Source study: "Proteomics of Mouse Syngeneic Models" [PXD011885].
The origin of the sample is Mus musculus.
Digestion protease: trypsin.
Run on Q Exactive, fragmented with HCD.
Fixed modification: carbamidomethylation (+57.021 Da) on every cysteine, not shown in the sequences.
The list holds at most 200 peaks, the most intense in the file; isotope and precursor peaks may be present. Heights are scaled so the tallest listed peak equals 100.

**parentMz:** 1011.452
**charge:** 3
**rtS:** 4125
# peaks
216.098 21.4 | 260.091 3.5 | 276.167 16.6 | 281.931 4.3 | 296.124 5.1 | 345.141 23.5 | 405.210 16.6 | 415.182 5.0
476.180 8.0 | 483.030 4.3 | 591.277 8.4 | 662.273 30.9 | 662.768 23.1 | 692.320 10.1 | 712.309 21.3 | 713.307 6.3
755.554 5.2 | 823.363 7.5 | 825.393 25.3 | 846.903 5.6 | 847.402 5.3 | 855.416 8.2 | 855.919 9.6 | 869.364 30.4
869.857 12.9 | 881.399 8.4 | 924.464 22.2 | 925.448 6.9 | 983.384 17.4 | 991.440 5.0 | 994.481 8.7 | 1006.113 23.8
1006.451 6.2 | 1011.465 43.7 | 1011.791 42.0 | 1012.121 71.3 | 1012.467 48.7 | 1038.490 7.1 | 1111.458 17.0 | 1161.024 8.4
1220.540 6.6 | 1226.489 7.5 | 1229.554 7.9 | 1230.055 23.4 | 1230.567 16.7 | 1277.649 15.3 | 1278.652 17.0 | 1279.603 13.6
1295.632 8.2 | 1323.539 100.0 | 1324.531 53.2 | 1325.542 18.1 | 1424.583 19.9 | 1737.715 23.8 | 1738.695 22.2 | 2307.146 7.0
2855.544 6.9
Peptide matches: {"SQEMVHLVNKEPSETPDQCMTADETR": "near certain"}
Mods: only the fixed ones
Calculated monoisotopic mass: 3031.3321 Da
Share of listed intensity explained: 60%
Bond coverage: 19 of 25
From protein: CD44 antigen (Cd44, P15379)
Protein positions: 742-767
Order not shown by the fragments: S1-Q2, K10-E11, P12-E14, A22-D23, T25-R26
Peak assignments: 216.10 b2+, 276.17 y2+, 345.14 b3+, 405.21 y3+, 415.18 internal PSET, 476.18 b4+, 591.28 y5+, 662.27 y11++, 692.32 y6+, 712.31 b6+, 713.31 b6+ 13C, 823.36 y7+, 825.39 b7+, 846.90 b15-NH3++, 847.40 b15-NH3++ 13C, 855.42 b15++, 855.92 b15++ 13C, 869.36 y15++, 924.46 b8+, 983.38 y8+, 1038.49 b9+, 1111.46 y9+, 1161.02 y20++, 1220.54 y21-H2O++, 1226.49 y10+, 1229.55 y21++, 1277.65 b11-H2O+, 1278.65 b11-H2O+ 13C, 1295.63 b11+, 1323.54 y11+, 1324.53 y11+ 13C, 1325.54 y11+ 13C2, 1424.58 y12+, 1737.72 y15+